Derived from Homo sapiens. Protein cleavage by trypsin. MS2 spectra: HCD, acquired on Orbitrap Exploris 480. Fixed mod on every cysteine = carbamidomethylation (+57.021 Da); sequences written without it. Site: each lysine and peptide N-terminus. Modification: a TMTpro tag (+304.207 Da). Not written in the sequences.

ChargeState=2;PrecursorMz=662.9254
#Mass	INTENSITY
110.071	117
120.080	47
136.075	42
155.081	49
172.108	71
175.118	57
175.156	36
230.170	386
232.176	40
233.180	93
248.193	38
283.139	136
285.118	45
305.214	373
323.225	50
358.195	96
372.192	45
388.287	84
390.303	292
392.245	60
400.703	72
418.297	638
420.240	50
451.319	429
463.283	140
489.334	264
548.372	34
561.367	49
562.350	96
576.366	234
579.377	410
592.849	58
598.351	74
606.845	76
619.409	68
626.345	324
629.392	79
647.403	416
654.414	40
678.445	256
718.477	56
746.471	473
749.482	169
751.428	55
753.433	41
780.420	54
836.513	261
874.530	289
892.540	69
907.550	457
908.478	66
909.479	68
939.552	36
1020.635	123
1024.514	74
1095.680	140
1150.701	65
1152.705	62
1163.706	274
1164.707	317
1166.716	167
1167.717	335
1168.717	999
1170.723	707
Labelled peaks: 451.319 y1, 579.377 y2, 678.445 y3, 749.482 y4, 836.513 y5, 907.550 y6, 418.297 b1, 489.334 b2, 576.366 b3, 647.403 b4, 746.471 b5, 874.530 b6, 561.367 y2-H2O, 562.350 y2-NH3, 629.392 b4-H2O, 390.303 a1, 548.372 a3, 619.409 a4, 718.477 a5, 654.414 precursor-NH3(2+), 305.214 cleaved tag
Possible peptides:
- IASAVQK 98%
Elemental formula: C47[13C]14H107N11[15N]4O16; Theoretical neutral mass: 1323.8371 Da; Explained intensity: 48%; Backbone bonds with an ion: 6 of 6; Order taken from the database: none